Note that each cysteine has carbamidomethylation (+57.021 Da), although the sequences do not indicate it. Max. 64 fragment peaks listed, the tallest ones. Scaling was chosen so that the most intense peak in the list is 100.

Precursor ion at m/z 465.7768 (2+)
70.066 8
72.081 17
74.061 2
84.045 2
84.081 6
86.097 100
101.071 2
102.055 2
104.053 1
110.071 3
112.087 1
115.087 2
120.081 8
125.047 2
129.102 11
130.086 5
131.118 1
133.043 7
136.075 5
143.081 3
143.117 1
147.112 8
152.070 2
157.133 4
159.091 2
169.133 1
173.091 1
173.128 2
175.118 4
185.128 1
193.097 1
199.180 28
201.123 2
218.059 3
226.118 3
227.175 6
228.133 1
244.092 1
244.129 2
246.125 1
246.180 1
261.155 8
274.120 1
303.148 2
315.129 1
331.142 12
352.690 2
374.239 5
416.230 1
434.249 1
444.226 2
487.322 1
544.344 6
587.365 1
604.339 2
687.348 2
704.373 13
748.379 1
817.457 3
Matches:
#1 LLCGLLNK	99%
Theoretical neutral mass: 929.5368 Da; Mass error: +2.4 ppm; Matched intensity: 72%; Cleavages seen: 7 of 7; Taxon: Sparus aurata; Observed mass: 929.539 Da; Residues the ladder does not order: none
Annotated peaks: 147.112: y1, 261.155: y2, 374.239: y3, 487.322: y4, 544.344: y5, 704.373: y6, 352.690: y6^2, 817.457: y7, 227.175: b2, 444.226: b4, 129.102: y1-H2O, 130.086: y1-NH3, 244.129: y2-NH3, 687.348: y6-NH3, 199.180: a2, 416.230: a4, 218.059: int(CG), 228.133: int(LN), 246.125: int(LC-CO), 274.120: int(LC), 331.142: int(LCG), 84.081: imm(K-NH3), 86.097: imm(L/I), 133.043: imm(C(cam))

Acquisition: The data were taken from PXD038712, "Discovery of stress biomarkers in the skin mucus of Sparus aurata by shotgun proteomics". Species of origin: Sparus aurata. The sample: material: skin mucus; treatment: hypoxia. Proteolytic enzyme: trypsin. The spectra were recorded on Q Exactive.